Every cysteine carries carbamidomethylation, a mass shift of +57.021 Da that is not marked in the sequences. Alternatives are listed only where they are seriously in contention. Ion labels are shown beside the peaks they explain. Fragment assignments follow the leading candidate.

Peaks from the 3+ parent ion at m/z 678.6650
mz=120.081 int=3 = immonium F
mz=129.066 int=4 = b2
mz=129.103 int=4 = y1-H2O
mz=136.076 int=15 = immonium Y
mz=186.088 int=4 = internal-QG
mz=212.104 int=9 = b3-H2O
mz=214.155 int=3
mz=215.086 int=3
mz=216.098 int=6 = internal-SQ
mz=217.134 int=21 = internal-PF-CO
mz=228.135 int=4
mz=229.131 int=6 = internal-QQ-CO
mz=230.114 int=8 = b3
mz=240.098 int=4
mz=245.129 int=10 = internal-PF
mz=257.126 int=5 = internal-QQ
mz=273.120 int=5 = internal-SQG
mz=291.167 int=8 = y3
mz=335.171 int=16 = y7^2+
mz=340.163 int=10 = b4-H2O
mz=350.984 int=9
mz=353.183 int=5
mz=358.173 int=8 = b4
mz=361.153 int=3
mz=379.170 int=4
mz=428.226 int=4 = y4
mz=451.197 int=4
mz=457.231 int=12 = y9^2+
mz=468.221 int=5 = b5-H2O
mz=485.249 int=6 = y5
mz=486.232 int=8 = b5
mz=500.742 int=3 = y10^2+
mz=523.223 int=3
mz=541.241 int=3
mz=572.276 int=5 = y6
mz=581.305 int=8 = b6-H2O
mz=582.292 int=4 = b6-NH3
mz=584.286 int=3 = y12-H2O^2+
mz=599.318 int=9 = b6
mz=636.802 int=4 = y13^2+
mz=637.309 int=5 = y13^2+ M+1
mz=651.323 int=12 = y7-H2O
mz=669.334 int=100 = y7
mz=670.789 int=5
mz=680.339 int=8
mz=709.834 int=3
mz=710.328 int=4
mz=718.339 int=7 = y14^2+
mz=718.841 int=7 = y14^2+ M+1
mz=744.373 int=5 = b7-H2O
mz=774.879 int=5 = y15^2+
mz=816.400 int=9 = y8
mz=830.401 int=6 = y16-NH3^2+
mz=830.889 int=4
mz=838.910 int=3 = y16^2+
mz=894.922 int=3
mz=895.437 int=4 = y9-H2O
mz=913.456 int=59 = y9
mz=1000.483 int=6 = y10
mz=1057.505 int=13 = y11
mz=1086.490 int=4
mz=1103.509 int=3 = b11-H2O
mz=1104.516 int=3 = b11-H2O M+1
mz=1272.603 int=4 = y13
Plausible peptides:
#1 AGTQQIYSQGSPFPSGHSGK (prob. 99%)
PTMs: none; Chemical formula: C88H132N26O30; Calculated mass: 2032.9603 Da; Intensity explained: 86%; Bond coverage: 15 of 19; Source protein: Aryl hydrocarbon receptor nuclear translocator 2 (ARNT2, Q9HBZ2); Residues: 516-535; Species: Homo sapiens; Observed mass: 2032.973 Da; Residues whose order the peaks leave open: A1-G2, S8-Q9, S18-K20

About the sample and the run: Derived from Homo sapiens. Ions fragmented via HCD.